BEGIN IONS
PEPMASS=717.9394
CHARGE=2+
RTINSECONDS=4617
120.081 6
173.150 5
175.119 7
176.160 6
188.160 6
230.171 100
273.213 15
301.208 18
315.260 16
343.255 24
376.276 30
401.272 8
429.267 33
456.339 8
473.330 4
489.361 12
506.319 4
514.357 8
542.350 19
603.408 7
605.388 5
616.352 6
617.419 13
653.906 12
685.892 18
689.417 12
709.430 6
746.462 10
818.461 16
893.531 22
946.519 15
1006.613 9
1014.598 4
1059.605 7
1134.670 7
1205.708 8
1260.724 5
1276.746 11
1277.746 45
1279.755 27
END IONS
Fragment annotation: 230.171 (whole tag), 429.267 (b2), 376.276 (y1), 893.531 (y5), 542.350 (b3), 301.208 (b1), 818.461 (b5), 946.519 (b6), 273.213 (a1), 617.419 (y3), 489.361 (y2), 689.417 (b4), 746.462 (y4), 1006.613 (y6), 514.357 (a3), 401.272 (a2), 1059.605 (b7), 1134.670 (y7), 120.081 (imm. F), 709.430 (precursor-NH3^2)
Rank 1: (+229.16)-AQIFEQLK(+229.16)
Conf.: 99%
Molecular formula: C61[13C]8H113N13[15N]2O17
Theoretical neutral mass: 1433.8648 Da
Mass error: -0.4 ppm
Matched intensity: 62%
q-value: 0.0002
Protein match: Small ribosomal subunit protein bS16 (rpsP, Q31MB7)
Protein's organism: Synechococcus elongatus
Order not fixed by the main ion series: none

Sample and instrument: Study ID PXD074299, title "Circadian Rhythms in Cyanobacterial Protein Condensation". Taxon: Synechococcus elongatus PCC 7942 = FACHB-805. Sample conditions: strain: PCC 7942; time: dusk; extract: insoluble pellet fraction. Proteins were digested with trypsin. Measured on Orbitrap Fusion Lumos (HCD).